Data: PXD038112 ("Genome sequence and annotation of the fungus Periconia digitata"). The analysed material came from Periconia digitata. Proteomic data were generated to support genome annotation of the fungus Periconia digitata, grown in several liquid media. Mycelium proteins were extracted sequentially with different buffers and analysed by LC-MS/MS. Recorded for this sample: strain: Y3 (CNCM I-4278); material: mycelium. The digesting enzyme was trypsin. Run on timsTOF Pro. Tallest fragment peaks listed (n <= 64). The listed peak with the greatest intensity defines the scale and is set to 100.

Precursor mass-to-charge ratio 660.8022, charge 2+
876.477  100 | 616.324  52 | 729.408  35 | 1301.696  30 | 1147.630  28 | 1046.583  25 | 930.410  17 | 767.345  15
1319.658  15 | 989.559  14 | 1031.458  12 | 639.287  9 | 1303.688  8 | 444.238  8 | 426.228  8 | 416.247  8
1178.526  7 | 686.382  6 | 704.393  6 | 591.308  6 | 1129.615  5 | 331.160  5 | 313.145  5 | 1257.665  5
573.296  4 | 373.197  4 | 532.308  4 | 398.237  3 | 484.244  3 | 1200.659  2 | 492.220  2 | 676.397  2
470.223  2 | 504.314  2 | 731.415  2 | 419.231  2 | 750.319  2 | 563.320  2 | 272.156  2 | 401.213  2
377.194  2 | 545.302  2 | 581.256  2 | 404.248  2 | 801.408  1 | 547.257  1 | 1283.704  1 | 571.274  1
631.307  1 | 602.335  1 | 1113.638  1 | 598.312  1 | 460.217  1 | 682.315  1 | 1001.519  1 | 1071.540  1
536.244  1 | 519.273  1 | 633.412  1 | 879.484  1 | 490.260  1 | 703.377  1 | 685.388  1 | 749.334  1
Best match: AAFTYQFDAMR
Match confidence: 90%
Modified residues: none
Formula: C60H85N15O17S
Precursor mass error: -5.3 ppm
Share of listed intensity explained: 14%
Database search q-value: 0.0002
Protein: Meiotic expression up-regulated protein 14 (PDIGIT_LOCUS8807, A0A9W4XWB3)
Protein positions: 198-208
Species: Periconia digitata
Neutral mass: 1319.590 Da
Order taken from the database: A9-R11
Fragment assignments: {"y3": 377.194, "y4": 492.220, "y5": 639.287, "y6": 767.345, "y7": 930.410, "y8": 1031.458, "y9": 1178.526, "b6": 682.315, "y6-H2O": 749.334, "y6-NH3": 750.319, "y9-NH3^2+": 581.256, "b5-H2O": 536.244}
Likely interfering peptide: TATGIFLPDSAVK (2+), giving b4 331.160, y4 404.248, y5 519.273, b6 591.308, y6 616.324, b7 704.393, y7 729.408, y8 876.477, y9 989.559, y10 1046.583, y11 1147.630